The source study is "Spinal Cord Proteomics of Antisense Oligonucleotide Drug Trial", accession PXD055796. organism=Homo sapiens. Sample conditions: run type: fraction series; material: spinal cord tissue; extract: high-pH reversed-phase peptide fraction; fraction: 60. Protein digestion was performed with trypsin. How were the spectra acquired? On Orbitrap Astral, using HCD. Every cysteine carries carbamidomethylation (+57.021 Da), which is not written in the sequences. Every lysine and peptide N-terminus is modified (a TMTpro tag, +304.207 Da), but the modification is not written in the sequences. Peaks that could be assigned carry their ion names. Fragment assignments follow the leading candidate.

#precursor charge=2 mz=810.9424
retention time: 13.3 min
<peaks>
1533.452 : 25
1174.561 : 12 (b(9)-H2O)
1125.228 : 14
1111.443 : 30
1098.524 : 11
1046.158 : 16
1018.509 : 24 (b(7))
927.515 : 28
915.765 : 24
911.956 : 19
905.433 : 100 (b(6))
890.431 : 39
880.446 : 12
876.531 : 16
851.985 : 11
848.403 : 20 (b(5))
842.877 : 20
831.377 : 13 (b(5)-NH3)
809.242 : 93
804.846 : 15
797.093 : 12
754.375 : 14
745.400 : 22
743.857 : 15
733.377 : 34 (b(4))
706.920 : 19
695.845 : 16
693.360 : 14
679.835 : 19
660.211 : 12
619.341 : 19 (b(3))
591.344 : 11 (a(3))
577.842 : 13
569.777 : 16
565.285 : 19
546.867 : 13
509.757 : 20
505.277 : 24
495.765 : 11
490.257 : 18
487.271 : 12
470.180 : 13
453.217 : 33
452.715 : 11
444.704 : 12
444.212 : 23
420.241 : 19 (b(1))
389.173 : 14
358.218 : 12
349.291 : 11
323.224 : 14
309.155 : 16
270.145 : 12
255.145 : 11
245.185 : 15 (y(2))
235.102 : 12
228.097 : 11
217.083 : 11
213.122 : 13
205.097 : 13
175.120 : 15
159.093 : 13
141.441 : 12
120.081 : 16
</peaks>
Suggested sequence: DQANDGLSSALLI 99%
PTMs: only the fixed ones; Molecular formula: C63[13C]7H118N16[15N]2O25; Explained intensity: 22%; Source protein: Extended synaptotagmin-2 (ESYT2, A0FGR8); Protein positions: 527-539; Peptide ends: one end was not made by the enzyme